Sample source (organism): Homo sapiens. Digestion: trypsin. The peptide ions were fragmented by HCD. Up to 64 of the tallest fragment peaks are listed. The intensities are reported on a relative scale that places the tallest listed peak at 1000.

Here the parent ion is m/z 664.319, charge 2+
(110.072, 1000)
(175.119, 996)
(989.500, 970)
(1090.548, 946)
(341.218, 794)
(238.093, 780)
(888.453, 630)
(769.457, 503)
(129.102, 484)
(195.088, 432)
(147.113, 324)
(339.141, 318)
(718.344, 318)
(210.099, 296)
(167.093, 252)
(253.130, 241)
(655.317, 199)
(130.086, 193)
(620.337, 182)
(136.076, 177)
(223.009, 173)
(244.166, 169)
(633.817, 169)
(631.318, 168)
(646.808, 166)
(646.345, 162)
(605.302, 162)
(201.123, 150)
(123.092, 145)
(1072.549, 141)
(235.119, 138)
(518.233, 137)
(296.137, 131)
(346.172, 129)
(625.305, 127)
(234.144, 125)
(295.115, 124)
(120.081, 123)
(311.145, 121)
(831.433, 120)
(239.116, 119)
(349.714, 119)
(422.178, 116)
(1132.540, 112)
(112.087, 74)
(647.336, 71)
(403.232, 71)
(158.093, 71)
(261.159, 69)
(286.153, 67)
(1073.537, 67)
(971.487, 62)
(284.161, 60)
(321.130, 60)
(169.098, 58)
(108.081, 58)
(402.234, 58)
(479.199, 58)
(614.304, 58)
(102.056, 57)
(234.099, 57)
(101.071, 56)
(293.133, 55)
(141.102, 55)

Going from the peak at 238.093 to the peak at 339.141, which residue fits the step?
Gap: 101.048 | Match: threonine (T) | Residue mass: 101.048

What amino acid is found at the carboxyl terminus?
The residue is arginine (R).

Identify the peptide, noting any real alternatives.
(+43.01)-GHTTGLSLNNDR
P(correct): 0.99

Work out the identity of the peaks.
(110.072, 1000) [immonium H]
(175.119, 996) [y1+]
(989.500, 970) [y9+]
(1090.548, 946) [y10+]
(341.218, 794) [unknown]
(238.093, 780) [b2+]
(888.453, 630) [y8+]
(769.457, 503) [unknown]
(129.102, 484) [unknown]
(195.088, 432) [unknown]
(147.113, 324) [unknown]
(339.141, 318) [b3+]
(718.344, 318) [y6+]
(210.099, 296) [a2+]
(167.093, 252) [unknown]
(253.130, 241) [unknown]
(655.317, 199) [p-H2O++]
(130.086, 193) [unknown]
(620.337, 182) [unknown]
(136.076, 177) [unknown]
(223.009, 173) [unknown]
(244.166, 169) [unknown]
(633.817, 169) [unknown]
(631.318, 168) [y5+]
(646.808, 166) [unknown]
(646.345, 162) [unknown]
(605.302, 162) [y11-H2O++]
(201.123, 150) [internal-LS]
(123.092, 145) [unknown]
(1072.549, 141) [unknown]
(235.119, 138) [unknown]
(518.233, 137) [y4+]
(296.137, 131) [unknown]
(346.172, 129) [unknown]
(625.305, 127) [unknown]
(234.144, 125) [unknown]
(295.115, 124) [unknown]
(120.081, 123) [unknown]
(311.145, 121) [a3+]
(831.433, 120) [y7+]
(239.116, 119) [unknown]
(349.714, 119) [unknown]
(422.178, 116) [b4-H2O+]
(1132.540, 112) [unknown]
(112.087, 74) [immonium R-NH3]
(647.336, 71) [unknown]
(403.232, 71) [unknown]
(158.093, 71) [y1-NH3+]
(261.159, 69) [unknown]
(286.153, 67) [unknown]
(1073.537, 67) [unknown]
(971.487, 62) [y9-H2O+]
(284.161, 60) [unknown]
(321.130, 60) [b3-H2O+]
(169.098, 58) [unknown]
(108.081, 58) [unknown]
(402.234, 58) [unknown]
(479.199, 58) [b5-H2O+]
(614.304, 58) [y11++]
(102.056, 57) [unknown]
(234.099, 57) [unknown]
(101.071, 56) [unknown]
(293.133, 55) [unknown]
(141.102, 55) [unknown]

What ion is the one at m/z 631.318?
mz=631.318; ion=y5+; description=the last 5 residues (LNNDR), charge 1+

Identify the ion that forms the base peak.
Identity of m/z 110.072: immonium H - the immonium ion of histidine.